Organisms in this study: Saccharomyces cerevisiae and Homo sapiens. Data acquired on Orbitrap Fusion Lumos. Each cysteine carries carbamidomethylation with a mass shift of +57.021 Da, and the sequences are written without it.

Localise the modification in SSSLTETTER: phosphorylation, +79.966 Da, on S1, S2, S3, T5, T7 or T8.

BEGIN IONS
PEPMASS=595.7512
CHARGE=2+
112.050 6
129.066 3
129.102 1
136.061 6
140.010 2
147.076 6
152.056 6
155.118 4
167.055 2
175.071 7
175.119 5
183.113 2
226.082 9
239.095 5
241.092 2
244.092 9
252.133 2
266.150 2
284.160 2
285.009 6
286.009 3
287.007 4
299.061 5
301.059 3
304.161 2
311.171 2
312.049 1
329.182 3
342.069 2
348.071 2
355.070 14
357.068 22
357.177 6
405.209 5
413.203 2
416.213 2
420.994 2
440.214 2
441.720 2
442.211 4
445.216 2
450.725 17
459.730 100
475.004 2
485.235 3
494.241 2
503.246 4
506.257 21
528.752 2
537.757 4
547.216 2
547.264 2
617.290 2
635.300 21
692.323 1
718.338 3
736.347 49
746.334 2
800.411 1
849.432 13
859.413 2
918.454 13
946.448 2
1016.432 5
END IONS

With the modification on S3 there is a fit to b2 at 175.071 and y8 at 1016.432; with it on S2 there is not. Placement on S3 fits b2 at 175.071 and y8 at 1016.432; placement on S1 does not. There is a fit between b3 at 342.069, y6 at 736.347 and y7 at 849.432 and S3, and none between b3 at 342.069, y6 at 736.347 and y7 at 849.432 and T5. Assigned site S3: SSS(+79.97)LTETTER.

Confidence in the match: 0.99
Fragment ions: 175.119 is y1; 304.161 is y2; 405.209 is y3; 506.257 is y4; 635.300 is y5; 736.347 is y6; 849.432 is y7; 1016.432 is y8; 175.071 is b2; 342.069 is b3; 617.290 is y5-H2O; 718.338 is y6-H2O; 416.213 is y7-H2O^2+; 918.454 is y8-H3PO4; 459.730 is y8-H3PO4^2+; 503.246 is y9-H3PO4^2+; 244.092 is b3-H3PO4; 357.177 is b4-H3PO4; 147.076 is a2